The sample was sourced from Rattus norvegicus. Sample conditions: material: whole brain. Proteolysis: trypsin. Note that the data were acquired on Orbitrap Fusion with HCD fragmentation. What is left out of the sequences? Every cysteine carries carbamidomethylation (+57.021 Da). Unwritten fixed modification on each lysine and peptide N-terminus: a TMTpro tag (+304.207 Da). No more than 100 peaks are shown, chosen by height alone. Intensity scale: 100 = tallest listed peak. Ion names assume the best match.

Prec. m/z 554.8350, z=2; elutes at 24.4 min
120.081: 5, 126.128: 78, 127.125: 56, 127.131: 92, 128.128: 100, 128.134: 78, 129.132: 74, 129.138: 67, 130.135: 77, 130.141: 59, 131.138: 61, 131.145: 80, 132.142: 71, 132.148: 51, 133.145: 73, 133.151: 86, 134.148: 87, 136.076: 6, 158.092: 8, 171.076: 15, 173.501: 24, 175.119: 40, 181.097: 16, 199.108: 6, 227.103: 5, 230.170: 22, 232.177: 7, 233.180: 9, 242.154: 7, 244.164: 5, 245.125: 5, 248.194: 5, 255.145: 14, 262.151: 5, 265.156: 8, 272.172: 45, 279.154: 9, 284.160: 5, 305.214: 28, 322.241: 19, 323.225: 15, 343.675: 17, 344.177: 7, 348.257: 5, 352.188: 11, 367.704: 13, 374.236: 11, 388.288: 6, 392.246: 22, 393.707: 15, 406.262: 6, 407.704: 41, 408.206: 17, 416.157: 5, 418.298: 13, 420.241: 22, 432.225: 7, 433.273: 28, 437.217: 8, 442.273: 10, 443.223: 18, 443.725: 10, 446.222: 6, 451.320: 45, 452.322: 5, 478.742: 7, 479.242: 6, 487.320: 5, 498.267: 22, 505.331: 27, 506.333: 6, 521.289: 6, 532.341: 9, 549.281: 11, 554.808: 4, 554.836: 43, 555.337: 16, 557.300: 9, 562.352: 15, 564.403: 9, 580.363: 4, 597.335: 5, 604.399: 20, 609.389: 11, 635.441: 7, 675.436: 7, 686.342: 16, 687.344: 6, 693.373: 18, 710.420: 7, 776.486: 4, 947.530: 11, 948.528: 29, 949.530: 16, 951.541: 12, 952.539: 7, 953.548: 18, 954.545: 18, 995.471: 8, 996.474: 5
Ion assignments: y1 +R = 175.119; y2 +S = 262.151; b1 +T = 406.262; b3 +GV = 562.352; b4 +L = 675.436; b5 +T = 776.486; y1-NH3 = 158.092; y2-NH3 = 245.125; y5-H2O++ = 265.156; p++ = 554.836; tag ion = 305.214; tag reporter = 126.128; tag reporter = 127.125; tag reporter = 127.131; tag reporter = 128.128; tag reporter = 128.134; tag reporter = 129.132; tag reporter = 129.138; tag reporter = 130.135; tag reporter = 130.141; tag reporter = 131.138; tag reporter = 131.145; tag reporter = 132.142; tag reporter = 132.148; tag reporter = 133.145; tag reporter = 133.151; tag reporter = 134.148; p++ isotope = 555.337
Peptide call: TGVLTASR
How sure: high, 90%
Molecular formula: C41[13C]7H86N12[15N]2O15 | Explained intensity: 60% | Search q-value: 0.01 | Taxon: Rattus norvegicus | Order taken from the database: G2-V3